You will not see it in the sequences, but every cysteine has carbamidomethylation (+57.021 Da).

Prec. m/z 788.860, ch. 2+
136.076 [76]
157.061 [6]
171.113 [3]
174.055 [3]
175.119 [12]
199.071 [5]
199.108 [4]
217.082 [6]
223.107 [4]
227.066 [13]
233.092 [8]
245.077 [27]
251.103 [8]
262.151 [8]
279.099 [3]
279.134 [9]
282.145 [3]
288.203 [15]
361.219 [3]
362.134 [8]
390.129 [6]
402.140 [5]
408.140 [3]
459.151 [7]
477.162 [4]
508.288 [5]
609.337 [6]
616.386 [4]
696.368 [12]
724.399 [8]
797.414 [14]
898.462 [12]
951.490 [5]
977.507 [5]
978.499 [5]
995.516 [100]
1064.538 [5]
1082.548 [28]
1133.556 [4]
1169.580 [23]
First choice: EDYSSPTTSTFVSR (99%)
Mods: none
Chemical formula: C67H101N17O27
Calculated monoisotopic mass: 1575.7053 Da
Bond coverage: 12 of 13
Precursor neutral mass: 1575.705 Da
Residues whose order the peaks leave open: E1-D2
Peak labels: 175.12 [y1], 262.15 [y2], 361.22 [y3], 508.29 [y4], 609.34 [y5], 696.37 [y6], 797.41 [y7], 898.46 [y8], 995.52 [y9], 1082.55 [y10], 1169.58 [y11], 245.08 [b2], 408.14 [b3], 977.51 [y9-H2O], 1064.54 [y10-H2O], 227.07 [b2-H2O], 390.13 [b3-H2O], 477.16 [b4-H2O], 217.08 [a2], 171.11 [int(PT-CO)], 199.11 [int(PT)], 223.11 [int(YS-CO)], 233.09 [int(YS-H2O)], 251.10 [int(YS)], 279.10 [int(DY)], 136.08 [imm(Y)]

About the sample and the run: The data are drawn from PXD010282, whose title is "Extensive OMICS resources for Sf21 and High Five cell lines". The study's record names Spodoptera frugiperda and Trichoplusia ni. The sample: strain: Sf21; material: cells; extract: tryptic peptides, high pH reversed-phase prefractionated; method: MaxQuant Andromeda peak list, HCD FTMS. The peptides result from digestion with trypsin. Fragment peaks have been charge-reduced to 1+ wherever their charge could be determined.